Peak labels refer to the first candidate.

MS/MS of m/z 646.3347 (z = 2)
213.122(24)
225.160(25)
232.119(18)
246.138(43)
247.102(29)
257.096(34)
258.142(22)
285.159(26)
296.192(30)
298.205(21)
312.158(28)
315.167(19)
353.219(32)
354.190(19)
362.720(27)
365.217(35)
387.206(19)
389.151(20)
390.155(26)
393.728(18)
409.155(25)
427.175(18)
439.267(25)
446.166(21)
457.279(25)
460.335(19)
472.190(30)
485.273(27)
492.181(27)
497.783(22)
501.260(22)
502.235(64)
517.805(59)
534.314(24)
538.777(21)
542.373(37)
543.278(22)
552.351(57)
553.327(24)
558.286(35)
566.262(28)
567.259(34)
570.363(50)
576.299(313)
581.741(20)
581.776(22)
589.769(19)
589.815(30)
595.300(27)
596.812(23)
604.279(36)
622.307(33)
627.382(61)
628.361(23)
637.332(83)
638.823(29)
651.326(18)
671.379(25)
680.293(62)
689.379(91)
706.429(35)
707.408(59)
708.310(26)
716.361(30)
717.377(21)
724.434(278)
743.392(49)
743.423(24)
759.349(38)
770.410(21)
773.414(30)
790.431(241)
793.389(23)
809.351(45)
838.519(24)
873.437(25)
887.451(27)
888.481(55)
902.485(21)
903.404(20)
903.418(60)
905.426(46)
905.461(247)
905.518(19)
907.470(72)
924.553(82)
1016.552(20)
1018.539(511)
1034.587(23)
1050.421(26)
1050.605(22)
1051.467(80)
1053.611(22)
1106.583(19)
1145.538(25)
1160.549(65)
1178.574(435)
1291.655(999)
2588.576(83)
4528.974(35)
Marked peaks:
576.299: y5
689.379: y6
790.431: y7
905.461: y8
1018.539: y9
1178.574: y10
387.206: b3
502.235: b4
716.361: b6
1145.538: b10
258.142: y2-H2O
501.260: y4-H2O
558.286: y5-H2O
671.379: y6-H2O
773.414: y7-NH3
887.451: y8-H2O
1160.549: y10-H2O
637.332: parent-H2O^2
1291.655: parent
389.151: int C(+57.02)LD
Likeliest peptide: LC(+57.02)LDTLGKDEK
Est. probability: 50%
Lower-ranked matches: LC(+57.02)LDTIGKDEK [50%]
Mass alone cannot separate the I and L versions.

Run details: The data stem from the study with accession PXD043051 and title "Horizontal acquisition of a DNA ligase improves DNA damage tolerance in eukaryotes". Source species: Adineta vaga. Recorded for this sample: material: whole animal soluble protein extract. Peptides were produced with trypsin as the protease. Acquisition instrument: timsTOF Pro.